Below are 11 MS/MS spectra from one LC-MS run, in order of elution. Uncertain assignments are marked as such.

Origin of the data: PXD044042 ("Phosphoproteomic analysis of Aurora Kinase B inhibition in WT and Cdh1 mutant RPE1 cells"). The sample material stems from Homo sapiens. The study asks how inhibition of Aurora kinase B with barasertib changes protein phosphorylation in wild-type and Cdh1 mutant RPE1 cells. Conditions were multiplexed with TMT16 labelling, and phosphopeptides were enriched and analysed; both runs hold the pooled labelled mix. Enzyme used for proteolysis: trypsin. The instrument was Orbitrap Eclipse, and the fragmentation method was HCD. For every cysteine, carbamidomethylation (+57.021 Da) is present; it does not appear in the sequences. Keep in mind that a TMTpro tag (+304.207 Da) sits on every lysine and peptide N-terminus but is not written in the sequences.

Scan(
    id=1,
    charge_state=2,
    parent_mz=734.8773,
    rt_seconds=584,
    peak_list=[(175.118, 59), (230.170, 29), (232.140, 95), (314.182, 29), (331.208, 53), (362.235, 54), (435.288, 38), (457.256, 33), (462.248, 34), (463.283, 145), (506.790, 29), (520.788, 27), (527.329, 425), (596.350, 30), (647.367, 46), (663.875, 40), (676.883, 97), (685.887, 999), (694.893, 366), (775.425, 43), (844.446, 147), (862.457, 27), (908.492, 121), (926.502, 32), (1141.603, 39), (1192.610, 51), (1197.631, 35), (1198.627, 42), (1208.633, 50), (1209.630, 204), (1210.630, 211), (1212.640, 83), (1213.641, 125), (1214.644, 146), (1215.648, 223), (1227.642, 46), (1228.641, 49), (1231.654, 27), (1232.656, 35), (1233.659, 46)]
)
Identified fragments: y1 at 175.118; y2 at 232.140; y3-NH3 at 314.182; y3 at 331.208; b1 at 362.235; a2 at 435.288; b2 at 463.283; y5 at 527.329; y6-H3PO4 at 596.350; b4 at 647.367; p-H3PO4++ at 685.887; b5 at 775.425; b6-H3PO4 at 844.446; y9-H3PO4 at 908.492
Best hit: GTPSQS(ph)PVVGR
Chance of being right: 0.99
Precursor mass error: -0.5 ppm

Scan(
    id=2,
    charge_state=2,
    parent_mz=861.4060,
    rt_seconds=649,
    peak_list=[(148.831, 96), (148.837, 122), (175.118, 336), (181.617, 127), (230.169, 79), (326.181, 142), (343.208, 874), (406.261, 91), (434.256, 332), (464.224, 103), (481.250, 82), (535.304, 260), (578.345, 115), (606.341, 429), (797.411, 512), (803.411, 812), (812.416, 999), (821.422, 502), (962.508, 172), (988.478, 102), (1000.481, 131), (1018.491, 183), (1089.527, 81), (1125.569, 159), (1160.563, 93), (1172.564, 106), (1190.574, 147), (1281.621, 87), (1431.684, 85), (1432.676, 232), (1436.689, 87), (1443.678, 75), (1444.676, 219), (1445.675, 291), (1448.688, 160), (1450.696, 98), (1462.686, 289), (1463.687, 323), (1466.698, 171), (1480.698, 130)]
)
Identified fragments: y1 at 175.118; y3-NH3 at 326.181; y3 at 343.208; a1 at 406.261; b1 at 434.256; b2 at 535.304; a3 at 578.345; b3 at 606.341; p-H3PO4++ at 812.416; b7 at 962.508; y10-H3PO4 at 1018.491; y11-H3PO4 at 1089.527; b8 at 1125.569; y12-H3PO4 at 1190.574; b10-H3PO4 at 1281.621
Best hit: ETAPTSAYSS(ph)PAR
Chance of being right: 0.90
Other candidates: ETAPTSAYS(ph)SPAR, probability 0.05
These differ only in where the modification sits.
Precursor mass error: -1.1 ppm

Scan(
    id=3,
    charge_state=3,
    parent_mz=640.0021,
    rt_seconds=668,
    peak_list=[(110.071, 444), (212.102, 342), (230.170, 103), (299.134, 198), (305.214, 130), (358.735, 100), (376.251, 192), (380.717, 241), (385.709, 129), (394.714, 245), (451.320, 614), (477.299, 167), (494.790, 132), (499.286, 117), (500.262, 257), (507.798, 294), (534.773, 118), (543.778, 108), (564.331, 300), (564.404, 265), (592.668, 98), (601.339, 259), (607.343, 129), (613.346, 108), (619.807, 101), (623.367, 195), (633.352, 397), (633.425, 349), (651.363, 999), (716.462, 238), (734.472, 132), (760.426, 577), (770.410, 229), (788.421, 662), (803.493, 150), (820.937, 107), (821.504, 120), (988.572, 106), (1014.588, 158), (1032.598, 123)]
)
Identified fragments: Imm-H at 110.071; int. PN at 212.102; int. PNS at 299.134; cleaved tag at 305.214; b1 at 376.251; b5-H2O++ at 385.709; b5++ at 394.714; y1 at 451.320; b2 at 477.299; b7++ at 500.262; b8-H2O++ at 534.773; b8++ at 543.778; b3 at 564.331; y2 at 564.404; p-H3PO4+++ at 607.343; a4 at 623.367; b4-H2O at 633.352; y3-H3PO4 at 633.425; b4 at 651.363; y4-H3PO4 at 734.472; a5 at 760.426; b5-H2O at 770.410; b5 at 788.421; y5-H3PO4 at 821.504; y7-H3PO4 at 1032.598
Best hit: ATSSHPNSTS(ph)LK
Chance of being right: 0.95
Precursor mass error: -0.5 ppm

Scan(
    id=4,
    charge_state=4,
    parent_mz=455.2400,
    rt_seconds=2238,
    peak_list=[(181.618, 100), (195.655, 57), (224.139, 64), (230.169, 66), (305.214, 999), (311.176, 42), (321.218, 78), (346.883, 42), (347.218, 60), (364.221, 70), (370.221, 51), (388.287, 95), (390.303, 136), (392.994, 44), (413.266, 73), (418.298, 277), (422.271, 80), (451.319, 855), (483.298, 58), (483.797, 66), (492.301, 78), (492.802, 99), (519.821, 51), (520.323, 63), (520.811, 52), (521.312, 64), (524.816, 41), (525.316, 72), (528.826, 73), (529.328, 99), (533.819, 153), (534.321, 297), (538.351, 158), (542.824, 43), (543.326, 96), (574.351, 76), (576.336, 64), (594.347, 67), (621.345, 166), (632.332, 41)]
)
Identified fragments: cleaved tag at 305.214; a1 at 390.303; b1 at 418.298; b5-H3PO4++ at 422.271; y1 at 451.319; y7-H3PO4++ at 524.816; y2 at 538.351; b3-H3PO4 at 574.351
Best hit: LSS(ph)LRAS(ph)TSK
Chance of being right: 0.35
Other candidates: LS(ph)SLRAS(ph)TSK, probability 0.25; LSS(ph)LRAST(ph)SK, probability 0.20; LS(ph)SLRAST(ph)SK, probability 0.15
These differ only in where the modification sits.

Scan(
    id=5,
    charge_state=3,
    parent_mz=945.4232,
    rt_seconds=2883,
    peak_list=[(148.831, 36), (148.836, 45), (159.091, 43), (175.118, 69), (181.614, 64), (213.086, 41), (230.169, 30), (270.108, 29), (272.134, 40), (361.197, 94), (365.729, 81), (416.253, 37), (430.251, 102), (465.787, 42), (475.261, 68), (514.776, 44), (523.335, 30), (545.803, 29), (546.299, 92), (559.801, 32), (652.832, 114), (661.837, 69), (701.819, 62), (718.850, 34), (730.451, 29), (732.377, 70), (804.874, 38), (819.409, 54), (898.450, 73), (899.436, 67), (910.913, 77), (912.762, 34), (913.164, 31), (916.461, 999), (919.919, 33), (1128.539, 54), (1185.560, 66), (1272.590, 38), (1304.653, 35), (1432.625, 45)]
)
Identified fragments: Imm-W at 159.091; y1 at 175.118; int. PD at 213.086; int. GPD at 270.108; y2-NH3 at 272.134; b4-H3PO4++ at 365.729; b5-H3PO4++ at 430.251; y4 at 475.261; y5 at 546.299; b7-H3PO4++ at 559.801; b9-H3PO4++ at 652.832; b9++ at 701.819; b4-H3PO4 at 730.451; y6 at 732.377; b12-H3PO4++ at 804.874; y7 at 819.409; y8-H2O at 898.450; y8-NH3 at 899.436; b14-H3PO4++ at 910.913; p-H3PO4+++ at 912.762; y8 at 916.461; y10 at 1128.539; y11 at 1185.560; y12 at 1272.590; b9-H3PO4 at 1304.653; y13 at 1432.625
Best hit: LRSS(ph)EVCADCSGPDPSWASVNR
Chance of being right: 0.65
Other candidates: LRS(ph)SEVCADCSGPDPSWASVNR, probability 0.35
These differ only in where the modification sits.

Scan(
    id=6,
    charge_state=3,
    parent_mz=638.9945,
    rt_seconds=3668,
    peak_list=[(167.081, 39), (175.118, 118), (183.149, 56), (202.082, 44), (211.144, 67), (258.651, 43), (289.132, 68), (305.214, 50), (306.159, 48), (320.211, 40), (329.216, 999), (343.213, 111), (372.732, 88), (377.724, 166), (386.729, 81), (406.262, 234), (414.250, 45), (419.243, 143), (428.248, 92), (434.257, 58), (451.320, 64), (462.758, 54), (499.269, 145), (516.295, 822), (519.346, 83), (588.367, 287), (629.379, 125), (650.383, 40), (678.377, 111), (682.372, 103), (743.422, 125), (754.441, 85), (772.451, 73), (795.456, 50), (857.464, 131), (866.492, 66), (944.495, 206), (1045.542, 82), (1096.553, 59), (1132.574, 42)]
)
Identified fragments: y1 at 175.118; int. IP-CO at 183.149; int. SN at 202.082; int. IP at 211.144; y4++ at 258.651; y2-NH3 at 289.132; cleaved tag at 305.214; y2 at 306.159; b1 at 406.262; y3 at 419.243; y4-NH3 at 499.269; y4 at 516.295; b2 at 519.346; b3-H3PO4 at 588.367; y5 at 629.379; y6 at 743.422; b5-H3PO4 at 772.451; y7 at 857.464; y8 at 944.495; y9 at 1045.542; y10 at 1132.574
Best hit: TIS(ph)PSTSNNIPLMR
Chance of being right: 0.99
Precursor mass error: +0.5 ppm

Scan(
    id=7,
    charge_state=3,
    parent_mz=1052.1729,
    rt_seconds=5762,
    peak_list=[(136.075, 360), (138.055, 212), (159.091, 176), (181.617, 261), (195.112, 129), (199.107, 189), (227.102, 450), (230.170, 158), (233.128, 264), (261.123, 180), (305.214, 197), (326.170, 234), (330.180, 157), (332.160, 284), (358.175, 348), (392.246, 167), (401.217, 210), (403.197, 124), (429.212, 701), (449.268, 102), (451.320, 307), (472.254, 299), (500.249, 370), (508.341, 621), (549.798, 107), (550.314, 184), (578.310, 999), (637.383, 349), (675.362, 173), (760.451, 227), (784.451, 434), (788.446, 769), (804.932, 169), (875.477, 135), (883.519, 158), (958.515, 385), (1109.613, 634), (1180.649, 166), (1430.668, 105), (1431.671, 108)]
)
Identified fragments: Imm-Y at 136.075; Imm-W at 159.091; int. PP at 195.112; int. EP-CO at 199.107; int. EP at 227.102; int. PY-CO at 233.128; int. PY at 261.123; cleaved tag at 305.214; int. PEV at 326.170; int. PYA at 332.160; int. PPY at 358.175; b1 at 392.246; int. PYAA at 403.197; int. PPYA at 429.212; b2 at 449.268; y1 at 451.320; int. PPYAA at 500.249; y2 at 508.341; a3 at 550.314; b3 at 578.310; y3 at 637.383; b4 at 675.362; a5 at 760.451; y4 at 784.451; b5 at 788.446; y12++ at 804.932; b6 at 875.477; y5 at 883.519; b7-H3PO4 at 958.515; y7 at 1109.613; y8 at 1180.649
Best hit: SGEPLST(ph)WCGSPPYAAPEVFEGK
Chance of being right: 0.50
Other candidates: SGEPLSTWCGS(ph)PPYAAPEVFEGK, probability 0.45
These differ only in where the modification sits.

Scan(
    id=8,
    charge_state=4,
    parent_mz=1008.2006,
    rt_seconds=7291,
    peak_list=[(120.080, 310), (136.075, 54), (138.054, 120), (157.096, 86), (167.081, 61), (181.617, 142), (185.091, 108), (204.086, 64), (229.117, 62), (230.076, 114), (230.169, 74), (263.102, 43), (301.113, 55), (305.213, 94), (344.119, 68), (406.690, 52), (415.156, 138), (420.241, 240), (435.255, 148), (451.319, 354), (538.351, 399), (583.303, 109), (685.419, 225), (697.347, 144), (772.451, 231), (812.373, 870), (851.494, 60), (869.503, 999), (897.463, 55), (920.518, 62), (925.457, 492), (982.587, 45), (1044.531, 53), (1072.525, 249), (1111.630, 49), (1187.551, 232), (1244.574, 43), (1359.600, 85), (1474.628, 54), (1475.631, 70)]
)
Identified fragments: Imm-F at 120.080; Imm-Y at 136.075; int. PS-CO at 157.096; int. PS-H2O at 167.081; int. PS at 185.091; int. DL at 229.117; int. ND at 230.076; int. FD at 263.102; int. DNA at 301.113; cleaved tag at 305.213; int. NDN at 344.119; int. NDNA at 415.156; b1 at 420.241; y5++ at 435.255; y1 at 451.319; y2 at 538.351; b2 at 583.303; y3 at 685.419; b3 at 697.347; y4 at 772.451; b4 at 812.373; y5-H2O at 851.494; y5 at 869.503; a5 at 897.463; b5 at 925.457; y6 at 982.587; a6 at 1044.531; b6 at 1072.525; y7 at 1111.630; b7 at 1187.551; b8 at 1244.574; b9 at 1359.600; b10 at 1474.628; b10 M+1 at 1475.631
Best hit: DYNDLFDGDDM(ox)S(ph)NAGDFLNDNAVEIPSFSK
Chance of being right: 0.99
Precursor mass error: -1.6 ppm

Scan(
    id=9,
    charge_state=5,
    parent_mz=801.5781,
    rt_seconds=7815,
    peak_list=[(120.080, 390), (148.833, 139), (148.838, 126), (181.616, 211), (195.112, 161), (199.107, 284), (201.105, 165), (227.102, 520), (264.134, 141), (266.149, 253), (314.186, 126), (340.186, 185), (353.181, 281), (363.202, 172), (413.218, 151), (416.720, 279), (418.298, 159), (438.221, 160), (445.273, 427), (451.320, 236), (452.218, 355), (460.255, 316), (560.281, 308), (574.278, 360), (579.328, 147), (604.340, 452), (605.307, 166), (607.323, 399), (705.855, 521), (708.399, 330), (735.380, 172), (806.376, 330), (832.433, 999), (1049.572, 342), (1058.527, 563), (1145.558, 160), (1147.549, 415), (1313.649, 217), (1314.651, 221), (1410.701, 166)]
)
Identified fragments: Imm-F at 120.080; int. PP at 195.112; int. TP at 199.107; int. PE at 227.102; int. APP at 266.149; int. PEL at 340.186; int. PPAS at 353.181; int. PPPA at 363.202; int. PPAF at 413.218; y8++ at 416.720; b2-H3PO4 at 445.273; int. PPPPA at 460.255; y6 at 604.340; int. PPPPAF at 607.323; y14++ at 705.855; y7 at 735.380; b5-H3PO4 at 806.376; y8 at 832.433; y10 at 1058.527; y11 at 1145.558; b8-H3PO4 at 1147.549; y13 at 1313.649; y13 M+1 at 1314.651; y14 at 1410.701
Best hit: S(ph)APPS(ph)PPFPPPPAFPELAACTPPASPEPMSALASR
Chance of being right: 0.90
Precursor mass error: -3.0 ppm

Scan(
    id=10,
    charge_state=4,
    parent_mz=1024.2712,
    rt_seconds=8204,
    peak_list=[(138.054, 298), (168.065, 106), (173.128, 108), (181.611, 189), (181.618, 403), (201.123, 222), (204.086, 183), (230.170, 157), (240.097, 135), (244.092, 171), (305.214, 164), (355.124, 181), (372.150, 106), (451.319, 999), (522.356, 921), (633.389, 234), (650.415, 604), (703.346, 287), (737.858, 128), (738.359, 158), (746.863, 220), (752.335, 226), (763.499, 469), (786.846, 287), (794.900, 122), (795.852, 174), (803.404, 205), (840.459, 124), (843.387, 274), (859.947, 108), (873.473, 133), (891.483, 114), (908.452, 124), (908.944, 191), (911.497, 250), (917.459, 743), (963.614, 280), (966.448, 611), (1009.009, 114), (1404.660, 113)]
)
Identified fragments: int. LS-CO at 173.128; int. LS at 201.123; int. DQ at 244.092; cleaved tag at 305.214; int. DQQ at 372.150; y1 at 451.319; y2 at 522.356; y3-NH3 at 633.389; y3 at 650.415; b11-H3PO4++ at 703.346; b12-H3PO4++ at 746.863; b11++ at 752.335; y4 at 763.499; b12-H2O++ at 786.846; b12++ at 795.852; b13-H3PO4++ at 803.404; b13-H2O++ at 843.387; b14-H3PO4++ at 859.947; b5-H2O at 873.473; b5 at 891.483; b15-H3PO4++ at 917.459; y6 at 963.614; b15++ at 966.448
Best hit: DRLSDS(ph)TTGADSLLDISSEADQQDLLSLLQAK
Chance of being right: 0.35
Other candidates: DRLSDST(ph)TGADSLLDISSEADQQDLLSLLQAK, probability 0.25; DRLSDSTT(ph)GADSLLDISSEADQQDLLSLLQAK, probability 0.25; another sequence or form, probability 0.15
These differ only in where the modification sits.

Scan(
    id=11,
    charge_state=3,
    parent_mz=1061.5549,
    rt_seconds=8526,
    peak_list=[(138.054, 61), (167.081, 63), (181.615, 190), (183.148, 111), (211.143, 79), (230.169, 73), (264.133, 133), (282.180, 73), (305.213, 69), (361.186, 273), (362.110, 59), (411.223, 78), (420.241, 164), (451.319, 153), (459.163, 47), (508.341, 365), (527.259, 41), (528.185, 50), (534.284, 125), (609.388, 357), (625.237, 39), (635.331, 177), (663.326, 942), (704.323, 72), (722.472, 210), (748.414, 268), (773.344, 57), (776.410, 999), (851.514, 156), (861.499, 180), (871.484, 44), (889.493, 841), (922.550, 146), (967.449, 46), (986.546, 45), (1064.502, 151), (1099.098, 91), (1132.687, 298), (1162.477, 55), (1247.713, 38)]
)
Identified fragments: int. LP-CO at 183.148; int. LP at 211.143; int. PLA at 282.180; cleaved tag at 305.213; int. PPS(ph) at 362.110; int. PLAE at 411.223; b1 at 420.241; y1 at 451.319; int. PPPS(ph) at 459.163; y2 at 508.341; b2 at 534.284; y3 at 609.388; a3 at 635.331; b3 at 663.326; y4 at 722.472; a4 at 748.414; b4 at 776.410; y5 at 851.514; a5 at 861.499; b5-H2O at 871.484; b5 at 889.493; y6 at 922.550; b6 at 986.546; y8 at 1132.687; y9 at 1247.713
Best hit: DNELLPPPS(ph)PSLGSFDPLAELTGK
Chance of being right: 0.75
Other candidates: DNELLPPPSPS(ph)LGSFDPLAELTGK, probability 0.15; DNELLPPPSPSLGS(ph)FDPLAELTGK, probability 0.10
These differ only in where the modification sits.